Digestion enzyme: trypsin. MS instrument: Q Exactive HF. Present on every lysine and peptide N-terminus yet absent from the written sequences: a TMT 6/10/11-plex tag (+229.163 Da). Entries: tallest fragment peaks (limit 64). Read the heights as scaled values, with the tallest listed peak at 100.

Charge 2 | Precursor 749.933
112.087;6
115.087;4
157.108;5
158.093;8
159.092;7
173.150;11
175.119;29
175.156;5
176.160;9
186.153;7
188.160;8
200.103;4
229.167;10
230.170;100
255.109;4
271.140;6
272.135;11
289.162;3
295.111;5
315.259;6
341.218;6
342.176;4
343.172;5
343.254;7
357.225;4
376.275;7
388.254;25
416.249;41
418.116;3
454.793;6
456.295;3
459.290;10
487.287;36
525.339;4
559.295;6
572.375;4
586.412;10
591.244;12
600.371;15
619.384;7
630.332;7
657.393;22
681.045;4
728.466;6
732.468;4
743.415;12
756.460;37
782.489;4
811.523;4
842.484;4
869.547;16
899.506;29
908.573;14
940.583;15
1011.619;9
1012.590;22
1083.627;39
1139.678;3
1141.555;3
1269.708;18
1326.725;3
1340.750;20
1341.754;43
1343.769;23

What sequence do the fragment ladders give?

The precursor appears at m/z 749.933 with charge 2+; its neutral mass is 1497.851 Da.

In the y series, reading runs from the C-terminus and begins at water plus a proton (19.018):
y1 175.119: +156.101 = R
y2 289.162: +114.043 = N
y(n) 559.295: +270.133 = a gap that fits N + R (order open)
y(n) 630.332: +71.037 = A
y(n) 743.415: +113.083 = L/I
y(n) 842.484: +99.069 = V
y(n) 899.506: +57.022 = G
y(n) 1012.590: +113.084 = L/I
y(n) 1083.627: +71.037 = A
Gap between the last y ion and the whole peptide (MH+): 415.23 = W with the terminal +229.16

b series, N-terminal residue first, counted from a proton (1.007):
b1 416.249: +415.242 = W with the terminal +229.16
b2 487.287: +71.038 = A
b3 600.371: +113.084 = L/I
b4 657.393: +57.022 = G
b5 756.460: +99.067 = V
b6 869.547: +113.087 = L/I
b7 940.583: +71.036 = A
b8 1011.619: +71.036 = A
b9 1139.678: +128.059 = Q
Subtracting water and the last b ion from MH+: 341.17 = an unresolved gap

Joining the ladders at b 1139.678 and y 289.162: 71.03 = A

The matched sequence, WALGVIAAQANR, has a theoretical mass of 1497.862 Da. The ladders do not distinguish L from I.

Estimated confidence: secure
Peak identities: 175.119 (y1), 289.162 (y2), 559.295 (y5), 630.332 (y6), 743.415 (y7), 842.484 (y8), 899.506 (y9), 1012.590 (y10), 1083.627 (y11), 416.249 (b1), 487.287 (b2), 600.371 (b3), 657.393 (b4), 756.460 (b5), 869.547 (b6), 940.583 (b7), 1011.619 (b8), 1139.678 (b9), 157.108 (y1-H2O), 158.093 (y1-NH3), 272.135 (y2-NH3), 343.172 (y3-NH3), 388.254 (a1), 459.290 (a2), 572.375 (a3), 728.466 (a5), 200.103 (internal-AQ), 271.140 (internal-AAQ), 341.218 (internal-ALGV), 342.176 (internal-AAQA), 112.087 (Imm-R-NH3), 159.092 (Imm-W), 230.170 (tag ion)